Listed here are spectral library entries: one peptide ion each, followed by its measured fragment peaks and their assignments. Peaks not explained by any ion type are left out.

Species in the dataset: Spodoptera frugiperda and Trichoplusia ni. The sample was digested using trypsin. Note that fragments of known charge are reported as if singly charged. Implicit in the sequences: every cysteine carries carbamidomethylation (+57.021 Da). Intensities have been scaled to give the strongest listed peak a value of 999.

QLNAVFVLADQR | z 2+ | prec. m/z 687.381
112.087 | 12 (immonium R-NH3),
120.081 | 37 (immonium F),
157.108 | 13 (y1-H2O),
158.092 | 51 (y1-NH3),
175.119 | 120 (y1),
186.087 | 48 (int NA),
214.155 | 336 (a2),
219.149 | 32 (int VF-CO),
224.139 | 138 (b2-H2O),
225.123 | 104 (b2-NH3),
228.134 | 39 (int LN),
242.150 | 138 (b2),
244.093 | 17 (int DQ),
247.144 | 47 (int VF),
285.156 | 67 (int NAV),
286.150 | 87 (y2-NH3),
299.171 | 53 (int LNA),
303.177 | 999 (y2),
318.180 | 17 (int AVF),
338.182 | 101 (b3-H2O),
339.166 | 573 (b3-NH3),
346.213 | 15 (int VFV),
356.193 | 84 (b3),
360.227 | 20 (int FVL),
401.177 | 30 (y3-NH3),
409.219 | 120 (b4-H2O),
410.203 | 297 (b4-NH3),
417.251 | 11 (int AVFV),
418.204 | 43 (y3),
427.228 | 57 (b4),
432.223 | 21 (int NAVF),
472.215 | 23 (y4-NH3),
489.241 | 86 (y4),
508.288 | 38 (b5-H2O),
509.273 | 68 (b5-NH3),
526.297 | 13 (b5),
585.299 | 29 (y5-NH3),
602.325 | 174 (y5),
655.349 | 44 (b6-H2O),
701.393 | 196 (y6),
754.422 | 19 (b7-H2O),
831.435 | 20 (y7-NH3),
848.461 | 622 (y7),
947.529 | 240 (y8),
1018.566 | 141 (y9),
1053.574 | 16 (b10-H2O),
1115.583 | 34 (y10-NH3),
1132.610 | 331 (y10),
1245.690 | 24 (y11)
Match confidence: confident, 99%